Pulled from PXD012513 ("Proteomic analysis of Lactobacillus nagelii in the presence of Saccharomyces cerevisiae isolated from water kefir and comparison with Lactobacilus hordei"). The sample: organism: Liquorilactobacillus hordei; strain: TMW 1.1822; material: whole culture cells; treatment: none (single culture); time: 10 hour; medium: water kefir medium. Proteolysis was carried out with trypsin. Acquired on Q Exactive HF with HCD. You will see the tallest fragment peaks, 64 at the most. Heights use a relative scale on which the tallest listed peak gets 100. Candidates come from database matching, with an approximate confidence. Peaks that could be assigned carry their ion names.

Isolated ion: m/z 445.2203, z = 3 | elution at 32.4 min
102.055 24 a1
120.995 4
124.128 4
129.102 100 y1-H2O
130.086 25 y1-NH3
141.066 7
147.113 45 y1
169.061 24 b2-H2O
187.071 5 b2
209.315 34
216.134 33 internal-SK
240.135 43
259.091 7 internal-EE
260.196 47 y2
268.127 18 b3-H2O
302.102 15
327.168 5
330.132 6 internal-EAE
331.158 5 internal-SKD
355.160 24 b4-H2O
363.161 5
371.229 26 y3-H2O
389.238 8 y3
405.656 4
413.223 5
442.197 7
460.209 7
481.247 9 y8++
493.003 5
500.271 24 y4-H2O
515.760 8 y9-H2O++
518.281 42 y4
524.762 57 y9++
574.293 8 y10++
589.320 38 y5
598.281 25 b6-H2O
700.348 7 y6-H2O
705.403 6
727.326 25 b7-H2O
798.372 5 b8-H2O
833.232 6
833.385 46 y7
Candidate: EGVSKDEAEEIK
ID confidence: 99%
Modified residues: none | Calculated mass: 1332.6409 Da | Precursor mass error: -1.4 ppm | Intensity explained: 82% | Backbone bonds with an ion: 9 of 11 | Protein: Large ribosomal subunit protein bL12 (rplL, A0A3Q8CBH1) | Location: 98-109 | Protein's organism: Liquorilactobacillus hordei | Precursor neutral mass: 1332.639 Da